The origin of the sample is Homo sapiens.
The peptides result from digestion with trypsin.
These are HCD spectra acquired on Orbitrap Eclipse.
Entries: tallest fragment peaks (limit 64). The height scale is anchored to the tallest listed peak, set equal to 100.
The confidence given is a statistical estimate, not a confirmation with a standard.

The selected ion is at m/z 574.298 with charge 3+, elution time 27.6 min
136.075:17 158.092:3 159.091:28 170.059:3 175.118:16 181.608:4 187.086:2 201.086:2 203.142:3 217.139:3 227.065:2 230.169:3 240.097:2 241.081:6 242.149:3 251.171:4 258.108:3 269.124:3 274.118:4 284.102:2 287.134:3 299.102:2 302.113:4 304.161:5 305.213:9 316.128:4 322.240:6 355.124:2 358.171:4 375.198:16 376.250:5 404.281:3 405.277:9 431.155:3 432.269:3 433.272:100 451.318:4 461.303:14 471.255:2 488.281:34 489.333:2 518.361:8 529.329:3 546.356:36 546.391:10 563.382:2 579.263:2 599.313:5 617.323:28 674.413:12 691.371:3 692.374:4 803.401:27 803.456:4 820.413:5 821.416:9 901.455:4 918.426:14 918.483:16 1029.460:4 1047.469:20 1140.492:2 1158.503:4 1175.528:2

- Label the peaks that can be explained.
  175.118 -> y1 +R; 304.161 -> y2 +E; 375.198 -> y3 +A; 488.281 -> y4 +L; 617.323 -> y5 +E; 803.401 -> y6 +W; 918.426 -> y7 +D; 1047.469 -> y8 +E; 1175.528 -> y9 +Q; 433.272 -> b1 +[+304.2071]-Q; 546.356 -> b2 +I; 674.413 -> b3 +Q; 803.456 -> b4 +E; 918.483 -> b5 +D; 158.092 -> y1-NH3; 287.134 -> y2-NH3; 358.171 -> y3-NH3; 471.255 -> y4-NH3; 599.313 -> y5-H2O; 1029.460 -> y8-H2O; 1158.503 -> y9-NH3; 579.263 -> y9-H2O++; 529.329 -> b2-NH3; 901.455 -> b5-NH3; 405.277 -> a1; 518.361 -> a2; 201.086 -> AE internal; 240.097 -> QE-H2O internal; 242.149 -> IQ internal; 258.108 -> QE internal; 274.118 -> DW-CO internal; 302.113 -> DW internal; 316.128 -> WE internal; 431.155 -> EDW internal; 159.091 -> Imm-W; 305.213 -> tag ion

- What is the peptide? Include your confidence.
  1. [+304.2071]-QIQEDWELAER (prob. 0.99)

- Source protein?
  Rab5 GDP/GTP exchange factor (RABGEF1, Q9UJ41), residues 50 to 60.

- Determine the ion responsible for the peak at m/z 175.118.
  The peak at m/z 175.118 is assigned to y1, which represents the last residue (R), charge 1+.